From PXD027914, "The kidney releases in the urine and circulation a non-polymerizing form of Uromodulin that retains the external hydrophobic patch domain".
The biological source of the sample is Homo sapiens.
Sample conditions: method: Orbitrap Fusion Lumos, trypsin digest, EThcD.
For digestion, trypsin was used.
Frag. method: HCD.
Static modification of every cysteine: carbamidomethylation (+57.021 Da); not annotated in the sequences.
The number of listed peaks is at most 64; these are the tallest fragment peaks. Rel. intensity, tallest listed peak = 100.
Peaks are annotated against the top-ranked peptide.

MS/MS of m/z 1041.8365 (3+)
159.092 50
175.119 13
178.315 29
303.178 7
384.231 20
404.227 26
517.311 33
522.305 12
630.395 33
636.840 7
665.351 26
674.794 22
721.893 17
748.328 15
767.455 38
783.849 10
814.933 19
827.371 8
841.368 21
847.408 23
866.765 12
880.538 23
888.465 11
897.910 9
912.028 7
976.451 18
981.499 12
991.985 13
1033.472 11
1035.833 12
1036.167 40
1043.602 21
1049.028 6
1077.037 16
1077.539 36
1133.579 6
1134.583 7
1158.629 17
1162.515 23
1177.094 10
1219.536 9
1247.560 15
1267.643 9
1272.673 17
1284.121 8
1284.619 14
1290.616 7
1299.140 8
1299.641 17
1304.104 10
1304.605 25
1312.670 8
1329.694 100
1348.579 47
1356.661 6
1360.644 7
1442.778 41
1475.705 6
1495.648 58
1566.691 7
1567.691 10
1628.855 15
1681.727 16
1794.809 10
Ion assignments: 159.092 immonium W | 175.119 y1 | 303.178 y2 | 384.231 y6²⁺ | 404.227 y3 | 517.311 y4 | 522.305 y8²⁺ | 630.395 y5 | 636.840 y10²⁺ | 665.351 y11²⁺ | 674.794 b13²⁺ | 721.893 y12²⁺ | 748.328 b14²⁺ | 767.455 y6 | 814.933 y13²⁺ | 841.368 b15²⁺ | 847.408 b8 | 880.538 y7 | 888.465 y14²⁺ | 897.910 b16²⁺ | 976.451 b9 | 981.499 y16²⁺ | 1033.472 b10 | 1035.833 prec-H2O³⁺ | 1036.167 prec-NH3³⁺ | 1043.602 y8 | 1158.629 y9 | 1162.515 b11 | 1219.536 b12 | 1247.560 b22²⁺ | 1272.673 y10 | 1304.104 b23²⁺ | 1304.605 b23²⁺ 13C | 1312.670 y11-NH3 | 1329.694 y11 | 1348.579 b13 | 1360.644 b24²⁺ | 1442.778 y12 | 1495.648 b14 | 1628.855 y13 | 1681.727 b15 | 1794.809 b16
Putative peptide: RGFGSLNDEGEGEFWLGNDYLHLLTQR - high
Mods: none
Chemical formula: C139H203N39O44
Calculated monoisotopic mass: 3122.4846 Da
Error: +1.0 ppm
Bond coverage: 19 of 26
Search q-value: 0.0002
Neutral mass: 3122.488 Da
Order not shown by the fragments: R1-D8